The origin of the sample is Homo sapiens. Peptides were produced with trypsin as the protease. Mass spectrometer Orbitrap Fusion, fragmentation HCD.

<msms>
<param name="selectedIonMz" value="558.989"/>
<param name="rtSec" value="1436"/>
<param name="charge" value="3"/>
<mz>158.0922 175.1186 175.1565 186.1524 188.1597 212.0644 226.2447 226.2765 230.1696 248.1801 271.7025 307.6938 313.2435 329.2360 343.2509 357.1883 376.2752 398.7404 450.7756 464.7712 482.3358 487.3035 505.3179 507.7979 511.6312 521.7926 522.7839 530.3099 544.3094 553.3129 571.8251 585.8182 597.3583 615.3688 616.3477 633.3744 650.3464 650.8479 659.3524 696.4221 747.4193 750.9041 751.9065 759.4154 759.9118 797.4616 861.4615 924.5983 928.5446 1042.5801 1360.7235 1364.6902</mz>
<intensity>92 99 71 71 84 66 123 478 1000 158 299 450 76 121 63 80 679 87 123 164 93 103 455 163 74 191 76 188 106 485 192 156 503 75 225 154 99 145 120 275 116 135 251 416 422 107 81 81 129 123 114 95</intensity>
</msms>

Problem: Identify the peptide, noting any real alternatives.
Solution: (+229.16)-IRDVTNNQEK(+229.16) - 99%

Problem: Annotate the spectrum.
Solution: 230.17 whole tag, 307.69 b3^2, 343.25 b1, 376.28 y1, 398.74 b5-18^2, 464.77 b6^2, 487.30 y2-18, 505.32 y2, 521.79 b7^2, 522.78 y7-17^2, 553.31 parent-17^3, 585.82 b8^2, 597.36 b3-17, 615.37 y3-18, 616.35 y3-17, 633.37 y3, 650.35 b9^2, 650.85 b9^2 iso1, 696.42 b4-17, 747.42 y4, 797.46 b5-17, 861.46 y5, 928.54 b6, 1042.58 b7

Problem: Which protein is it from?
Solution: Exosome complex exonuclease RRP44 (DIS3, Q9Y2L1), residues 109 to 118.

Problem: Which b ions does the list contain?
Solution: b1, b3, b6, b7, b8 and b9.